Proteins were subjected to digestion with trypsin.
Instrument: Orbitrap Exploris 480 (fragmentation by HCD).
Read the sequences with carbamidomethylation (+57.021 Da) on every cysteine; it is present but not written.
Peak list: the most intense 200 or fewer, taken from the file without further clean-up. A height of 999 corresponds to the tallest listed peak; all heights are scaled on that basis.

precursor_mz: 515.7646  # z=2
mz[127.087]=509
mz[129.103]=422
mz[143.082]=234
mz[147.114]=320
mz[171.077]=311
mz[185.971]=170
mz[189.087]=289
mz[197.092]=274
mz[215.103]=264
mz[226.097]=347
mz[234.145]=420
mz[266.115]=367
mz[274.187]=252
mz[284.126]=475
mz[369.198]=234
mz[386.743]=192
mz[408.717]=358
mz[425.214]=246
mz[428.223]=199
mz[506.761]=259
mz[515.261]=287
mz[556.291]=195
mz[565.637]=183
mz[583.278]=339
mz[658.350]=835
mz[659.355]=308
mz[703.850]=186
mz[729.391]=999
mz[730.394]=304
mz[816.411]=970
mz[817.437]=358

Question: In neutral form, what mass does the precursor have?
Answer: It comes to 1029.515 Da, via (m/z − 1.00728) × 2.

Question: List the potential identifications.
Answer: (ac)-ATSASSHLSK
Probability correct: 0.99

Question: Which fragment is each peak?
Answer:
129.103	y1-H2O
147.114	y1
171.077	int. TS-H2O
189.087	int. TS
197.092	b2-H2O
215.103	b2
234.145	y2
284.126	b3-H2O
408.717	y8^2
425.214	int. SSHL
506.761	prec-H2O^2
658.350	y6
659.355	y6 isotope
729.391	y7
730.394	y7 isotope
816.411	y8

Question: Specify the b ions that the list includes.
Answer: b2.

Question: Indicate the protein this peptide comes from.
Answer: Glutamine synthetase (glul, H9GDW2, Anolis carolinensis), residues 2 to 11 (other genes whose proteins hold it: 1).

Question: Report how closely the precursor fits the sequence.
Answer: Theoretical m/z = 515.7618, thus error = +5.4 ppm.

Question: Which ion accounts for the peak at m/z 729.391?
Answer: Assignment for m/z 729.391: y7, i.e. the last 7 residues (ASSHLSK), charge 1+.